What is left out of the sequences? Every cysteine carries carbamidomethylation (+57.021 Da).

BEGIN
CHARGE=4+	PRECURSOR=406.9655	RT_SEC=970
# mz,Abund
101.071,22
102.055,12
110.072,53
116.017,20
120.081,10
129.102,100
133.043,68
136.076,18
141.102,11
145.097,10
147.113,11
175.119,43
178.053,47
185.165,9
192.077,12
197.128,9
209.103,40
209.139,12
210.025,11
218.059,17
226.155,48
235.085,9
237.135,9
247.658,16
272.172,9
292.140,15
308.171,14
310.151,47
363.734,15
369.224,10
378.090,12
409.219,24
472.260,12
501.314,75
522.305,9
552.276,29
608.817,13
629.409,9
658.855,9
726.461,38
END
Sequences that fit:
1. TAHVICGCPKPTKR 0.99
Modified residues: only the fixed ones; Molecular formula: C68H117N23O19S2; Bonds covered: 8 of 13; Taxon: Macrostomum lignano; Neutral mass: 1623.833 Da; Residues whose order the peaks leave open: T1-H3, G7-C8, P11-K13
Matched peaks:
110.072 imm(H)
133.043 imm(C(cam))
145.097 a2
175.119 y1
209.103 int. AH
209.139 int. HV-CO
218.059 int. CG
226.155 int. PK
237.135 int. HV
292.140 b3-H2O
308.171 int. AHV
310.151 b3
363.734 y6^2+
378.090 int. CGC
409.219 b4
472.260 y8^2+
501.314 y4
522.305 b5
552.276 y9^2+
608.817 y10^2+
629.409 y5
726.461 y6

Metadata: The sample was taken from Macrostomum lignano. Recorded for this sample: strain: DV1; material: adhesive footprints. Protease used: trypsin. Which instrument and fragmentation? Q Exactive and HCD.